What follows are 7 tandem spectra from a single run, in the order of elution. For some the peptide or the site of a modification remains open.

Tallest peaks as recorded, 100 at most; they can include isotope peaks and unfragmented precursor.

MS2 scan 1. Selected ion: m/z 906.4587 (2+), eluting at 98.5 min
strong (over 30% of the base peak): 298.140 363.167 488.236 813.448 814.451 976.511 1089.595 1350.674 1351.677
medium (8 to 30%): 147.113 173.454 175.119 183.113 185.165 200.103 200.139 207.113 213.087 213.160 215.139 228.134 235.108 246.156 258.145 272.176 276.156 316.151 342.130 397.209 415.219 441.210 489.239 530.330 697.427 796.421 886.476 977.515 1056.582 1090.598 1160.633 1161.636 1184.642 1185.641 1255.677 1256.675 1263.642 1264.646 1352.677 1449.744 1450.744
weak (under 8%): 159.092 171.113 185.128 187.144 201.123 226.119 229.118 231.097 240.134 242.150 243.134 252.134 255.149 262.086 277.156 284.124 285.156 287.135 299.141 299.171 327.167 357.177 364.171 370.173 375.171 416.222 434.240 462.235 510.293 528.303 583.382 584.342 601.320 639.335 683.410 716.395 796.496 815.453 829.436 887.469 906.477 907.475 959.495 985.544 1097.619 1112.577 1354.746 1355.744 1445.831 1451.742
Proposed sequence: YAQVSCALYPGELIER
How sure: firm
Alternative assignments: n/a
Calculated mass: 1810.8924 Da; Observed mass: 1810.903 Da
Fragment matches: 175.119 is y1, 185.128 is internal AL, 200.103 is internal AQ, 200.139 is internal QV-CO, 207.113 is a2, 215.139 is internal EL-CO, 228.134 is internal QV, 235.108 is b2, 243.134 is internal EL, 262.086 is internal SCA, 277.156 is internal LY, 284.124 is internal PGE, 287.135 is y2-NH3, 299.171 is internal AQV, 363.167 is b3, 364.171 is b3 13C, 375.171 is internal SCAL, 397.209 is internal PGEL, 434.240 is a4, 462.235 is b4, 510.293 is internal PGELI, 530.330 is y4, 639.335 is internal PGELIE, 716.395 is y6, 796.421 is y7-NH3, 813.448 is y7, 814.451 is y7 13C, 815.453 is y7 13C2, 976.511 is y8, 977.515 is y8 13C, 1089.595 is y9, 1090.598 is y9 13C, 1160.633 is y10, 1161.636 is y10 13C, 1263.642 is y11, 1264.646 is y11 13C, 1350.674 is y12, 1351.677 is y12 13C, 1352.677 is y12 13C2, 1449.744 is y13, 1450.744 is y13 13C, 1451.742 is y13 13C2

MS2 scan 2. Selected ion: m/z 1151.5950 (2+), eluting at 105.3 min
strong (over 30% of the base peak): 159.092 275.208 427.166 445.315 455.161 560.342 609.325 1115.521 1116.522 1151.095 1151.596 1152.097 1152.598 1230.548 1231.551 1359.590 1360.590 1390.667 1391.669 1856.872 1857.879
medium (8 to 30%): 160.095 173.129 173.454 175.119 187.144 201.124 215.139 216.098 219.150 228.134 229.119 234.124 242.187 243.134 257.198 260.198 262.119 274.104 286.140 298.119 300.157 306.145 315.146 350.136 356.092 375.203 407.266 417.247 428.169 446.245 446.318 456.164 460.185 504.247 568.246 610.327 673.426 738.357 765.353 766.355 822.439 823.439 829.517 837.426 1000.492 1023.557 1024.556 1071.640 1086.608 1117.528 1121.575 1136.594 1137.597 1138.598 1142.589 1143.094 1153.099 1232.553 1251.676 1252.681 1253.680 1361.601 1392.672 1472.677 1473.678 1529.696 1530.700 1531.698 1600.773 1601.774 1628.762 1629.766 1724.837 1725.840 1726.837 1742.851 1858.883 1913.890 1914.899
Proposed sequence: TGFFREVYDDEIGVIDGIKK with an M+1 precursor
How sure: firm
Alternative assignments: n/a
Calculated mass: 2300.1689 Da; Observed mass: 2301.175 Da (M+1 peak)
Fragment matches: 257.198 is y2-H2O, 275.208 is y2, 286.140 is internal IDG, 300.157 is internal EIG, 306.145 is b3, 445.315 is y4, 446.318 is y4 13C, 560.342 is y5, 673.426 is y6, 738.357 is b6, 765.353 is b13²⁺, 829.517 is y8, 837.426 is b7, 1000.492 is b8, 1071.640 is y10, 1115.521 is b9, 1116.522 is b9 13C, 1117.528 is b9 13C2, 1142.589 is prec-NH3²⁺, 1143.094 is prec-NH3²⁺ 13C, 1151.095 is prec²⁺, 1151.596 is prec²⁺ 13C, 1152.097 is prec²⁺ 13C2, 1152.598 is prec²⁺ 13C3, 1230.548 is b10, 1231.551 is b10 13C, 1232.553 is b10 13C2, 1359.590 is b11, 1360.590 is b11 13C, 1361.601 is b11 13C2, 1472.677 is b12, 1473.678 is b12 13C, 1529.696 is b13, 1530.700 is b13 13C, 1531.698 is b13 13C2, 1600.773 is a14, 1601.774 is a14 13C, 1628.762 is b14, 1629.766 is b14 13C, 1724.837 is b15-NH3, 1725.840 is b15-NH3 13C, 1726.837 is b15-NH3 13C2, 1856.872 is b16, 1857.879 is b16 13C, 1858.883 is b16 13C2, 1913.890 is b17, 1914.899 is b17 13C

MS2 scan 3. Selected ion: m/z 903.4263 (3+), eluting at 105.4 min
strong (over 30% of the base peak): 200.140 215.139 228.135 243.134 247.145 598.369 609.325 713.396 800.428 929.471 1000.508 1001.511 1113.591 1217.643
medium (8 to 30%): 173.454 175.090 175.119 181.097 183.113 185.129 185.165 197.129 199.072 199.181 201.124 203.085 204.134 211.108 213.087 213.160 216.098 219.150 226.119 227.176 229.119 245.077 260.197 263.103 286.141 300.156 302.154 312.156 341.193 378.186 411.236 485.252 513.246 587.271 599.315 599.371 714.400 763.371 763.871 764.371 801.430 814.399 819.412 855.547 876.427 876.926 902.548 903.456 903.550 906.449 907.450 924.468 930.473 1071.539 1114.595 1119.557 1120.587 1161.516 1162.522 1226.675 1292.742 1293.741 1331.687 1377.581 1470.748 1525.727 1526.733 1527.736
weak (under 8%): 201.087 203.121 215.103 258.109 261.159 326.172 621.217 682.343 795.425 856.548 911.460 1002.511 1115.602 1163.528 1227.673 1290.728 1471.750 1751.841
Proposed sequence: VDAEDDITNDTN(+0.98)GIINVSGTANIGMR with an M+2 precursor
How sure: fair
Alternative assignments: VDAEDDITN(+0.98)DTNGIINVSGTANIGMR with an M+2 precursor - speculative
Observed mass: 2707.257 Da (M+2 peak)
Fragment matches, taking the likeliest candidate: 175.119 is y1, 215.103 is b2, 286.141 is b3, 819.412 is y8, 906.449 is y9, 907.450 is y9 13C, 1119.557 is y11

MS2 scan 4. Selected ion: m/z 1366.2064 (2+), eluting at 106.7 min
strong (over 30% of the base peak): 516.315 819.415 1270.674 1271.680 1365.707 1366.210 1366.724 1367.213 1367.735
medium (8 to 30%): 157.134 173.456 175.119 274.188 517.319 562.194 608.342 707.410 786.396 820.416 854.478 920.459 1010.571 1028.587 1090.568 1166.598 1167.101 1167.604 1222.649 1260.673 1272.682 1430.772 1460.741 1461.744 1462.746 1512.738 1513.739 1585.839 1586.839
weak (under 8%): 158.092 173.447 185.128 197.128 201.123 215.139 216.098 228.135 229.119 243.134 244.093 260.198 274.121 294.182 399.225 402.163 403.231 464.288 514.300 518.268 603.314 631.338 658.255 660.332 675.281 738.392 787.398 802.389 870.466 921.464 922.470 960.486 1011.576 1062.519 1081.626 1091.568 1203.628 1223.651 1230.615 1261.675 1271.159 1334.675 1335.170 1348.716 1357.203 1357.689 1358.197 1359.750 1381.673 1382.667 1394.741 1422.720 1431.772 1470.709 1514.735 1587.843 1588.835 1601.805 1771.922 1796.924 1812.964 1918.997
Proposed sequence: AIVDISRDFLNTN(+0.98)GVQQNIDIEVR with an M+1 precursor
How sure: good
Alternative assignments: n/a
Calculated mass: 2729.3984 Da; Observed mass: 2730.398 Da (M+1 peak)
Fragment matches: 157.134 is a2, 158.092 is y1-NH3, 175.119 is y1, 185.128 is b2, 274.188 is y2, 399.225 is b4, 403.231 is y3, 516.315 is y4, 517.319 is y4 13C, 631.338 is y5, 870.466 is b8, 1166.598 is y20²⁺, 1167.101 is y20²⁺ 13C, 1167.604 is y20²⁺ 13C2, 1270.674 is y11, 1271.680 is y11 13C, 1272.682 is y11 13C2, 1357.203 is prec-NH3²⁺, 1365.707 is prec²⁺, 1366.210 is prec²⁺ 13C, 1460.741 is b13, 1461.744 is b13 13C, 1462.746 is b13 13C2

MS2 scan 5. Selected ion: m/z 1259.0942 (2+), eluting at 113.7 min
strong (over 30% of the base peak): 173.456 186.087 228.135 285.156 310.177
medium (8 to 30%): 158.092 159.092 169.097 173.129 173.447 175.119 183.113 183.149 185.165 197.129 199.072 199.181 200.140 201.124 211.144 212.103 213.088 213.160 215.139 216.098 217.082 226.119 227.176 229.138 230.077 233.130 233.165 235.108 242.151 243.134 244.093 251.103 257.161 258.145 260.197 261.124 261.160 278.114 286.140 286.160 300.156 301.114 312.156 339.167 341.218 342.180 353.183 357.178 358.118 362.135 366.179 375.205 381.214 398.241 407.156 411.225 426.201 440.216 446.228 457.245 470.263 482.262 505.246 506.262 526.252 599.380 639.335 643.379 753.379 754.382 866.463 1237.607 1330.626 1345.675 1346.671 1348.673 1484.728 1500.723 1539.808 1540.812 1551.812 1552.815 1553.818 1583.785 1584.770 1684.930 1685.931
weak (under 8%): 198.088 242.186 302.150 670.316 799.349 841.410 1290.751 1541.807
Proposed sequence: NAVIFGNEGN(+0.98)GISDDFINITDYK
How sure: fair
Alternative assignments: NAVIFGN(+0.98)EGNGISDDFINITDYK - speculative
Observed mass: 2516.174 Da
Fragment matches, taking the likeliest candidate: 158.092 is a2, 186.087 is b2, 230.077 is internal GN(+0.98)G, 257.161 is a3, 258.145 is internal GIS, 285.156 is b3, 286.140 is internal N(+0.98)GI, 286.160 is b3 13C, 301.114 is internal GNE, 310.177 is y2, 341.218 is internal INI, 375.205 is internal FIN, 381.214 is b4-NH3, 398.241 is b4, 526.252 is y4, 639.335 is y5, 753.379 is y6, 754.382 is y6 13C, 866.463 is y7, 1330.626 is y11, 1500.723 is y13

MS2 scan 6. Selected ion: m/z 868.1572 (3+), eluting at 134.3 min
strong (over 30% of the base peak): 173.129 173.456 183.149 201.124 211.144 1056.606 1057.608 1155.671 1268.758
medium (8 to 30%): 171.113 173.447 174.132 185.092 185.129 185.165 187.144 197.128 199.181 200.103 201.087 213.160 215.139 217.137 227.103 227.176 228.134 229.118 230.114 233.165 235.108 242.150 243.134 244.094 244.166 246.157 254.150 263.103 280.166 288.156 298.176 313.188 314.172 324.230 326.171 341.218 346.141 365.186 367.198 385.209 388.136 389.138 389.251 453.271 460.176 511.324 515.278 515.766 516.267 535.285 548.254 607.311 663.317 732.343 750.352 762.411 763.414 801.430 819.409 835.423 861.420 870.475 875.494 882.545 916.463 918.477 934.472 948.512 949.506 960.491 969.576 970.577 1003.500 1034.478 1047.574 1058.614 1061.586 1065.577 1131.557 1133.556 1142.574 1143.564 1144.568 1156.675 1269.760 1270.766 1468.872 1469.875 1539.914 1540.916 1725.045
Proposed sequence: SISPLSMYALASILVSSLN(-17.03)GLINKK
How sure: speculative
Alternative assignments: n/a
Observed mass: 2601.450 Da
Fragment matches: 173.129 is a2, 174.132 is a2 13C, 201.124 is b2, 280.166 is internal ISP-H2O, 288.156 is b3, 298.176 is internal ISP, 341.218 is internal LIN, 367.198 is b4-H2O, 385.209 is b4, 389.251 is y3, 663.317 is internal PLSMYA, 861.420 is b8-H2O, 882.545 is y8, 969.576 is y9, 970.577 is y9 13C, 1056.606 is y10, 1057.608 is y10 13C, 1058.614 is y10 13C2, 1155.671 is y11, 1156.675 is y11 13C, 1268.758 is y12, 1269.760 is y12 13C, 1270.766 is y12 13C2, 1468.872 is y14, 1469.875 is y14 13C, 1539.914 is y15, 1540.916 is y15 13C

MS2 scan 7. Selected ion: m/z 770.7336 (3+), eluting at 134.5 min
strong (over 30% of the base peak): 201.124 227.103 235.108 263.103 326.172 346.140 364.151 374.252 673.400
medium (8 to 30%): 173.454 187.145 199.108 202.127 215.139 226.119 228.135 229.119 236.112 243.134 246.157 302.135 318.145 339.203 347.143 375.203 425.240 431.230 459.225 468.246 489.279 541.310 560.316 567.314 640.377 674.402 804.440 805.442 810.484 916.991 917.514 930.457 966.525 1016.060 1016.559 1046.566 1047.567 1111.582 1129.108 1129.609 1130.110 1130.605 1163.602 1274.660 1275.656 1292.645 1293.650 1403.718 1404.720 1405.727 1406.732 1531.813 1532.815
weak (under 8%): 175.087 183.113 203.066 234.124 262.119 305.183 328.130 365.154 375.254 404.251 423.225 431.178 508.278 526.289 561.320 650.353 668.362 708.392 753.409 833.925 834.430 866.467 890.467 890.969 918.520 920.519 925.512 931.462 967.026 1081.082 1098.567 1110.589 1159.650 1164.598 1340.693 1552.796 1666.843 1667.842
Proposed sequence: DISDVINFIENEVRLEFEK with an M+1 precursor
How sure: good
Alternative assignments: n/a
Calculated mass: 2308.1587 Da; Observed mass: 2309.179 Da (M+1 peak)
Fragment matches: 201.124 is a2, 202.127 is a2 13C, 229.119 is b2, 302.135 is internal SDV, 375.203 is internal INF, 423.225 is y3, 431.178 is b4, 833.925 is y13²⁺, 834.430 is y13²⁺ 13C, 890.467 is y14²⁺, 890.969 is y14²⁺ 13C, 920.519 is y7, 1163.602 is y9, 1164.598 is y9 13C, 1292.645 is y10, 1293.650 is y10 13C, 1405.727 is y11, 1406.732 is y11 13C, 1552.796 is y12, 1666.843 is y13, 1667.842 is y13 13C

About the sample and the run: The sample is from Fusobacterium nucleatum subsp. nucleatum ATCC 23726. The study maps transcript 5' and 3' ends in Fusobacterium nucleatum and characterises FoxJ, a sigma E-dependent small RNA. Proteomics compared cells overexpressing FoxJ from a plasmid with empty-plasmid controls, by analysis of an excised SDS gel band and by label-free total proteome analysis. Sample details: strain: ATCC 23726; material: cells; genome: NZ_CP028109.1. The proteins had been digested by trypsin. Spectra were acquired by HCD fragmentation; the instrument was Orbitrap Fusion.